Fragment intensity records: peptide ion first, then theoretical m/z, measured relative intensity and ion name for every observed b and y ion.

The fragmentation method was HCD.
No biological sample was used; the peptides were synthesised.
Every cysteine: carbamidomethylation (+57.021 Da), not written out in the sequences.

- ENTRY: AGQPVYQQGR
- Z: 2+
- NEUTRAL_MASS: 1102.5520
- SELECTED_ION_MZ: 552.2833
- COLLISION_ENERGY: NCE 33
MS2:
* 129.07|110 (b2)
* 175.12|10 (y1)
* 232.14|40 (y2)
* 257.12|120 (b3)
* 354.18|10 (b4)
* 360.20|70 (y3)
* 424.22|350 (y7^2)
* 453.25|10 (b5)
* 488.26|120 (y4)
* 616.31|10 (b6)
* 651.32|340 (y5)
* 750.39|110 (y6)
* 847.44|1000 (y7)

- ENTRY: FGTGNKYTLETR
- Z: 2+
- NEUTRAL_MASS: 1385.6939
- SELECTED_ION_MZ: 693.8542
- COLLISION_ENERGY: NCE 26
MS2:
* 276.17|1000 (y2)
* 541.29|400 (y9^2)
* 591.81|800 (y10^2)
* 619.34|600 (y5)
* 620.32|600 (y11^2)
* 782.40|1000 (y6)
* 910.50|400 (y7)
* 1111.54|600 (b10)

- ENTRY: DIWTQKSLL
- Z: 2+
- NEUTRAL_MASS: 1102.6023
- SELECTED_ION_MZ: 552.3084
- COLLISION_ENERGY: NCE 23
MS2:
* 132.10|400 (y1)
* 229.12|390 (b2)
* 245.19|140 (y2)
* 332.22|20 (y3)
* 386.70|20 (b6^2)
* 415.20|160 (b3)
* 430.22|150 (b7^2)
* 438.25|1000 (y7^2)
* 460.31|120 (y4)
* 486.76|60 (b8^2)
* 494.79|20 (y8^2)
* 516.25|80 (b4)
* 588.37|240 (y5)
* 644.30|40 (b5)
* 689.42|630 (y6)
* 772.40|40 (b6)
* 859.43|340 (b7)
* 875.50|890 (y7)
* 972.51|350 (b8)

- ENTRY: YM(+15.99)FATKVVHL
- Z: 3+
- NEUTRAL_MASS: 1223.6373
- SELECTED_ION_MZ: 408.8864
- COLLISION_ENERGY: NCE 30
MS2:
* 132.10|660 (y1)
* 234.15|40 (y4^2)
* 269.16|1000 (y2)
* 298.20|50 (y5^2)
* 311.11|310 (b2)
* 348.72|150 (y6^2)
* 368.23|360 (y3)
* 384.24|210 (y7^2)
* 457.78|360 (y8^2)
* 458.17|200 (b3)
* 467.30|390 (y4)
* 529.21|80 (b4)
* 531.29|370 (y9^2)
* 595.39|200 (y5)
* 696.44|260 (y6)
* 767.48|240 (y7)
* 857.42|50 (b7)

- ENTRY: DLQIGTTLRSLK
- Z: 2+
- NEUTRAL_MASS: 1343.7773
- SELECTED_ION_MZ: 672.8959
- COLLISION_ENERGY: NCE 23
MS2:
* 147.11|200 (y1)
* 229.12|200 (b2)
* 260.20|50 (y2)
* 347.23|60 (y3)
* 357.18|780 (b3)
* 470.26|230 (b4)
* 494.81|130 (y9^2)
* 503.33|60 (y4)
* 527.28|80 (b5)
* 543.30|40 (b10^2)
* 558.84|590 (y10^2)
* 615.38|780 (y11^2)
* 616.41|90 (y5)
* 717.46|120 (y6)
* 818.51|160 (y7)
* 875.53|1000 (y8)
* 988.61|460 (y9)
* 998.56|50 (b9)
* 1085.59|40 (b10)
* 1116.67|70 (y10)
* 1198.68|100 (b11)

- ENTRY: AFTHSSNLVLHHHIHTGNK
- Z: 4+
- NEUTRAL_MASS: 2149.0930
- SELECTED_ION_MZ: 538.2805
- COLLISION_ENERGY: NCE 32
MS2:
* 147.11|239 (y1)
* 219.11|313 (b2)
* 261.16|60 (y2)
* 278.65|269 (y5^2)
* 318.18|179 (y3)
* 320.16|45 (b3)
* 335.19|45 (y6^2)
* 360.85|119 (y9^3)
* 398.55|149 (y10^3)
* 403.72|179 (y7^2)
* 419.22|433 (y4)
* 429.71|60 (b8^2)
* 457.22|104 (b4)
* 472.25|492 (y8^2)
* 479.24|119 (b9^2)
* 532.28|164 (b14^3)
* 540.78|791 (y9^2)
* 544.25|119 (b5)
* 556.28|478 (y5)
* 565.30|194 (y15^3)
* 597.32|1000 (y10^2)
* 604.31|60 (b11^2)
* 610.99|284 (y16^3)
* 631.28|45 (b6)
* 644.67|164 (y17^3)
* 646.85|537 (y11^2)
* 669.37|284 (y6)
* 703.39|134 (y12^2)
* 741.37|149 (b13^2)
* 745.33|597 (b7)
* 760.42|60 (y13^2)
* 797.92|45 (b14^2)
* 803.93|104 (y14^2)
* 806.43|448 (y7)
* 847.45|373 (y15^2)
* 858.41|702 (b8)
* 943.49|358 (y8)
* 957.48|134 (b9)
* 1070.56|75 (b10)

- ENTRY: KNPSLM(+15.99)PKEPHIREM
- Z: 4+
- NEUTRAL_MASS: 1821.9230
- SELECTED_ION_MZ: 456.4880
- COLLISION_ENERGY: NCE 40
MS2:
* 150.06|103 (y1)
* 243.15|180 (b2)
* 340.20|26 (b3)
* 343.18|359 (y5^2)
* 344.18|77 (b6^2)
* 391.70|462 (y6^2)
* 392.70|51 (b7^2)
* 427.23|205 (b4)
* 435.20|256 (y3)
* 520.27|77 (y8^2)
* 527.60|26 (y13^3)
* 540.31|308 (b5)
* 548.29|616 (y4)
* 568.80|282 (y9^2)
* 569.80|103 (b10^2)
* 642.32|77 (y10^2)
* 685.35|308 (y5)
* 687.35|51 (b6)
* 742.37|51 (y12^2)
* 782.40|1000 (y6)
* 784.40|128 (b7)
* 911.44|231 (y7)
* 1039.54|77 (y8)
* 1136.59|154 (y9)

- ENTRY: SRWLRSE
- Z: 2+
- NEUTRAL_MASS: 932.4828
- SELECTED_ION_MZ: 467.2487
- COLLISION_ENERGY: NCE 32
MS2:
* 148.06|136 (y1)
* 235.09|273 (y2)
* 244.14|182 (b2)
* 345.68|23 (y5^2)
* 350.21|318 (b5^2)
* 391.19|159 (y3)
* 393.72|136 (b6^2)
* 423.73|68 (y6^2)
* 430.22|136 (b3)
* 504.28|295 (y4)
* 543.30|273 (b4)
* 690.36|1000 (y5)

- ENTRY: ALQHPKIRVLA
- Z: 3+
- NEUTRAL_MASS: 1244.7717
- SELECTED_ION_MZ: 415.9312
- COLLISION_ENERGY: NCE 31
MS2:
* 185.13|130 (b2)
* 203.14|10 (y2)
* 313.19|10 (b3)
* 398.77|270 (y7^2)
* 450.25|10 (b4)
* 458.31|160 (y4)
* 467.30|360 (y8^2)
* 522.33|470 (b9^2)
* 531.33|250 (y9^2)
* 571.39|120 (y5)
* 587.87|390 (y10^2)
* 699.49|80 (y6)
* 796.54|1000 (y7)
* 933.60|50 (y8)